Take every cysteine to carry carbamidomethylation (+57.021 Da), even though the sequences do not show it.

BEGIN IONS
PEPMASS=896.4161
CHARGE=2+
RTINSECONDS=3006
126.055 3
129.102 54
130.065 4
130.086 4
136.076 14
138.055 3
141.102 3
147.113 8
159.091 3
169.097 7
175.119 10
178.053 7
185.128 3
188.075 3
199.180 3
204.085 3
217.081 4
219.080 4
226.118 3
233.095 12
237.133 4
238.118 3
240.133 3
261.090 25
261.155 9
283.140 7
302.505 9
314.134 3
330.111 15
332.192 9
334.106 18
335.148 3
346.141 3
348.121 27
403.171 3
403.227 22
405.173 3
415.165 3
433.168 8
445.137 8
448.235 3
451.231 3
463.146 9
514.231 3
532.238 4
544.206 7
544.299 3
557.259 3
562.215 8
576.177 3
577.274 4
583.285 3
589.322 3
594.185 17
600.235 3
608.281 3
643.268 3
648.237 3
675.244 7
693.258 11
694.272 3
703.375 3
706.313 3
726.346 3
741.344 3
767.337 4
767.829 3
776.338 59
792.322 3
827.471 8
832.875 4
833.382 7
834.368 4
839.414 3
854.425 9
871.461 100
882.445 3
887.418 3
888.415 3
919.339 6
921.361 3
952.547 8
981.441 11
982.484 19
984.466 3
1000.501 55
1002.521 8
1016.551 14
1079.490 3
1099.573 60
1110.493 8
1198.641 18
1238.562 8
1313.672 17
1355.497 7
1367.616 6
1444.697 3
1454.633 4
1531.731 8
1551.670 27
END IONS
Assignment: MESMDVVEPANSVAANK
Posterior probability: 0.99
Elemental formula: C73H122N20O28S2 | Calculated monoisotopic mass: 1790.8179 Da | Mass error: -0.1 ppm | Intensity explained: 60% | Bonds covered: 13 of 16 | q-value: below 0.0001 | Precursor neutral mass: 1790.818 Da | Order not shown by the fragments: M1-E2, P9-A10, S12-V13
Peaks accounted for:
y1-H2O+: 129.102
y1-NH3+: 130.086
int PA-CO: 141.102
y1+: 147.113
int PA: 169.097
int ES: 217.081
int SM: 219.080
a2+: 233.095
b2+: 261.090
y2+: 261.155
int PAN: 283.140
b3-H2O+: 330.111
y3+: 332.192
int SMD: 334.106
int MDV: 346.141
b3+: 348.121
y4+: 403.227
int ESMD: 463.146
b5-H2O+: 576.177
y6+: 589.322
b5+: 594.185
b6-H2O+: 675.244
b6+: 693.258
y7+: 703.375
b7+: 792.322
y9-NH3+: 854.425
y9+: 871.461
prec-H2O++: 887.418
b8+: 921.361
y10-H2O+: 982.484
y10+: 1000.501
y11+: 1099.573
y12+: 1198.641
y13+: 1313.672
y14+: 1444.697
y15+: 1531.731
Likely interfering peptide: KIPSEQEFQEEICR, 2+, precursor 896.93. Ions: y1+ 175.119, y2+ 335.148, y3+ 448.235, y4+ 577.274, y5+ 706.313, y7+ 981.441, y8+ 1110.493, y12+ 1551.670

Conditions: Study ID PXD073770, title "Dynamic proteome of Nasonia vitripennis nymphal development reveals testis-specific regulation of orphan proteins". Species of origin: Nasonia vitripennis. The proteins had been digested by trypsin. Spectrometer: Q Exactive HF.